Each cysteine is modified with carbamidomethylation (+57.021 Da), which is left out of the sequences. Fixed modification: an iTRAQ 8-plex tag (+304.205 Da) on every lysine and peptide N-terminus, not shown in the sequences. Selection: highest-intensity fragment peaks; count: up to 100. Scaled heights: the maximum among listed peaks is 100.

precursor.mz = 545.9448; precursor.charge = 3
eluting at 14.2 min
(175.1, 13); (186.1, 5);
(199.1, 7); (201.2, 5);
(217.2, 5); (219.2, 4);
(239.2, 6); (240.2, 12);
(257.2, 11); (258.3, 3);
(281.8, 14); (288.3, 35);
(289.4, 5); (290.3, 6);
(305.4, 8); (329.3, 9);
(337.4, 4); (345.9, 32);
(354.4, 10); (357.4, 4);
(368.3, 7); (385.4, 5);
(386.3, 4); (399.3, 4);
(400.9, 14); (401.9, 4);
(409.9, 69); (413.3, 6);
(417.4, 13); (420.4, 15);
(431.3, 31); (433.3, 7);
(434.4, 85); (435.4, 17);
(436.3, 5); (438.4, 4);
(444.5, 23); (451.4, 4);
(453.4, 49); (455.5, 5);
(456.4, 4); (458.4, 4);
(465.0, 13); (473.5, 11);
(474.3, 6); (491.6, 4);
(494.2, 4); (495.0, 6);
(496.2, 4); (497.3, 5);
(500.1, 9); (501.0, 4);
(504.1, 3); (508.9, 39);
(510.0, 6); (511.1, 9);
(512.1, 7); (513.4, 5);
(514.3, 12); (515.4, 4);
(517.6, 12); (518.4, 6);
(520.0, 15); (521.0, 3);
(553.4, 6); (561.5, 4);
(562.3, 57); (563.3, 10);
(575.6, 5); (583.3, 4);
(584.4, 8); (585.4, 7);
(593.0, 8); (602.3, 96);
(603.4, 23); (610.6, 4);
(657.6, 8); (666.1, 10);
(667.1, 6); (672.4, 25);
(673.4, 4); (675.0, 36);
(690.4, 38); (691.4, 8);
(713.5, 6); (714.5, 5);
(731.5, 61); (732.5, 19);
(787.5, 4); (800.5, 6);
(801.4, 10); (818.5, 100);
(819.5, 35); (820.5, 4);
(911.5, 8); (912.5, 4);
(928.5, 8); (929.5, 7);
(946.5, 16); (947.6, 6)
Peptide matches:
1. EQQQSEANELR (99%)
Bonds covered: 8 of 10
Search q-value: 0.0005
Measured neutral mass: 1634.813 Da
Order not fixed by the main ion series: E6-N8
Labelled peaks: y1 175.1, y2 288.3, y3-H2O 399.3, y7(2+) 409.9, y3 417.4, b1 434.4, b1 iso1 435.4, b5-H2O(2+) 444.5, b5(2+) 453.4, y8-H2O(2+) 465.0, b6-H2O(2+) 508.9, y4-H2O 513.4, y4-NH3 514.3, y4-NH3 iso1 515.4, b2 562.3, b2 iso1 563.3, y10-H2O(2+) 593.0, b3-H2O 672.4, b9(2+) 675.0, b3 690.4, b3 iso1 691.4, y6 or b10(2+) 731.5, b4-NH3 or y7-NH3 801.4, y7 or b4 818.5, y8-H2O 928.5, y8 946.5, y8 iso1 947.6

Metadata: Derived from Rattus rattus. The sample: material: INS-1E insulinoma cells; strain: INS-1E. Digestion: trypsin. Fragmentation was carried out by CID, with LTQ Orbitrap Velos as the instrument. Fragment masses are of low resolution, good to about 0.5 m/z.